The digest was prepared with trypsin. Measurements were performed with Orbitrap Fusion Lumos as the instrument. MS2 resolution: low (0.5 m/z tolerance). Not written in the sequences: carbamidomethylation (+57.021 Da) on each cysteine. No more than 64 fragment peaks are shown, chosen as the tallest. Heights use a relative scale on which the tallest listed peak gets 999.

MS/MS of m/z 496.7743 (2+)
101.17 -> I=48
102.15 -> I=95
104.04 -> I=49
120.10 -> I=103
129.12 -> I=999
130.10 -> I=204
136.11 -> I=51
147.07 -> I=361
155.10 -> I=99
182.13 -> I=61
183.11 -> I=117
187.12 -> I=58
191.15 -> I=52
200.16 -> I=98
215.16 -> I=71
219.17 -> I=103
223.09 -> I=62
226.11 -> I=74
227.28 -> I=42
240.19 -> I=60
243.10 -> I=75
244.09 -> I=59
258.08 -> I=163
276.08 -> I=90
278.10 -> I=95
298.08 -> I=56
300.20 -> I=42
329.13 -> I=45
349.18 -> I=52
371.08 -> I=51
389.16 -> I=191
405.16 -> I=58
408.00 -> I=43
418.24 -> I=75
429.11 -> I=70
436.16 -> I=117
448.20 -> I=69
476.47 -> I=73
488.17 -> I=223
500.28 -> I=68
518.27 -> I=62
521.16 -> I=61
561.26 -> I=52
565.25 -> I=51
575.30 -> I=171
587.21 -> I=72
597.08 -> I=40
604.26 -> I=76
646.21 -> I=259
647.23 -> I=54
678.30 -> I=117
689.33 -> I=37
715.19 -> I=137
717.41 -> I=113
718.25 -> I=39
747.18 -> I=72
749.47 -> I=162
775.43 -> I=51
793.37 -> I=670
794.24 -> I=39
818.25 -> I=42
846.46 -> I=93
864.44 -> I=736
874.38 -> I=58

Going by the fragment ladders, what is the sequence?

The neutral mass calculated from the precursor m/z 496.7743 and charge 2+ is 991.534 Da.

y series, C-terminal end first, starting from the mass of water plus a proton (19.018):
y1 147.07: +128.05 = K/Q
y2 276.08: +129.01 = E
y3 389.16: +113.08 = L/I
y4 518.27: +129.11 = E
y5 575.30: +57.03 = G
y6 646.21: +70.91 = A
y7 793.37: +147.16 = F
y8 864.44: +71.07 = A
From the last y ion to the intact peptide (MH+): 128.10 = K/Q

b-ion ladder, read starting at the N-terminus, from a single proton (1.007):
b2 200.16: +199.15 = a gap, perhaps A + K/Q
b4 418.24: +218.08 = a gap, perhaps A + F, or A + M(+15.99), or M + S
b ion 604.26: +186.02 = a gap, perhaps W, or A + D, or E + G, or S + V
b ion 717.41: +113.15 = L/I
b ion 846.46: +129.05 = E
Remainder from the last b ion to MH+ minus water: 128.07 = K/Q

KAFAGELEK is the matched peptide, and its calculated mass is 991.534 Da. These steps cannot tell L from I or K from Q.

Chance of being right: 99%
Annotation: 147.07 y1, 276.08 y2, 389.16 y3, 518.27 y4, 575.30 y5, 646.21 y6, 793.37 y7, 864.44 y8, 200.16 b2, 418.24 b4, 604.26 b6, 717.41 b7, 846.46 b8, 129.12 y1-H2O, 258.08 y2-H2O, 500.28 y4-H2O, 775.43 y7-H2O, 182.13 b2-H2O, 183.11 b2-NH3, 329.13 b3-H2O, 587.21 b6-NH3, 101.17 a1, 689.33 a7, 120.10 Imm-F, 647.23 y6 M+1, 718.25 b7 M+1, 794.24 y7 M+1